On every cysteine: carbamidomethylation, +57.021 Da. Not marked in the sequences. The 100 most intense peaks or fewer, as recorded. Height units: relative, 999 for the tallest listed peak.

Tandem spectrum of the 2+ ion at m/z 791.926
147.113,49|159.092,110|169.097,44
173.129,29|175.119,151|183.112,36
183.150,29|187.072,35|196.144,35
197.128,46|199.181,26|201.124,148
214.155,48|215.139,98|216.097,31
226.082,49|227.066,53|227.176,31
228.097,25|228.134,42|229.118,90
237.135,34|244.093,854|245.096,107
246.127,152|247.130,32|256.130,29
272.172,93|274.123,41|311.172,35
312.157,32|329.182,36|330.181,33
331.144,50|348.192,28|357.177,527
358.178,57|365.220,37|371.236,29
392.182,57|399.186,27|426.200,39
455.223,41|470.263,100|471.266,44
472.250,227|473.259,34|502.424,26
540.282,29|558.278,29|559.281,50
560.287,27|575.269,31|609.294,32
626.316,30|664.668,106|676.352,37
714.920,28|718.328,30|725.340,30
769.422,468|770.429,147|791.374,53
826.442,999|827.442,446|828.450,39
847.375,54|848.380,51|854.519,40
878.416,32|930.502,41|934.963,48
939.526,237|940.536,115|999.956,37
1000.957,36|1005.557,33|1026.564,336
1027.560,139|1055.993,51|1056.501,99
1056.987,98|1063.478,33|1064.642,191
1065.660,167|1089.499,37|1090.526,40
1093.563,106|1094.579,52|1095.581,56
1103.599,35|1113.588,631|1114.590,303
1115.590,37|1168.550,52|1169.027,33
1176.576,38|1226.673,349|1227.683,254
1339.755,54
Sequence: DQILSSLGPLSPAER
Confidence: 0.99
Chemical formula: C68H115N19O24 | Theoretical neutral mass: 1581.8362 Da | Explained intensity: 70% | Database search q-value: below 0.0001 | Taxon: Bdellovibrio bacteriovorus | Observed mass: 1581.837 Da | Residues whose order the peaks leave open: D1-Q2, P9-L10, P12-E14
Identified fragments: 169.10 = int. PA, 173.13 = int. LS-CO, 175.12 = y1, 183.11 = int. LS-H2O, 199.18 = int. IL-CO, 201.12 = int. LS, 216.10 = a2, 226.08 = b2-H2O, 227.07 = b2-NH3, 227.18 = int. IL, 244.09 = b2, 245.10 = b2 isotope, 256.13 = int. SPA, 329.18 = a3, 357.18 = b3, 358.18 = b3 isotope, 455.22 = y4-NH3, 470.26 = b4, 471.27 = b4 isotope, 472.25 = y4, 559.28 = y5, 560.29 = y5 isotope, 626.32 = b6-H2O, 769.42 = y7, 770.43 = y7 isotope, 826.44 = y8, 827.44 = y8 isotope, 828.45 = y8 2nd isotope, 939.53 = y9, 940.54 = y9 isotope, 1026.56 = y10, 1027.56 = y10 isotope, 1095.58 = y11-H2O, 1113.59 = y11, 1114.59 = y11 isotope, 1115.59 = y11 2nd isotope, 1226.67 = y12, 1227.68 = y12 isotope, 1339.76 = y13

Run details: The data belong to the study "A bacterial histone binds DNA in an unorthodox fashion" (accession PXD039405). The study tests whether the histone-fold protein Bd0055 is an abundant chromatin component in the predatory bacterium Bdellovibrio bacteriovorus. Label-free proteomics was done on whole cell extracts of attack-phase cells and on sucrose-gradient fractions (soluble top fraction versus nucleoid fraction) to measure protein abundance and nucleoid enrichment. This deposit holds whole cell extract runs and top-fraction runs, each in duplicate. Sample conditions: organism: Bdellovibrio bacteriovorus; material: cells; extract: whole cell extract; method: Q Exactive, HCD, 120 min gradient. Digested with trypsin. The fragmentation method was HCD.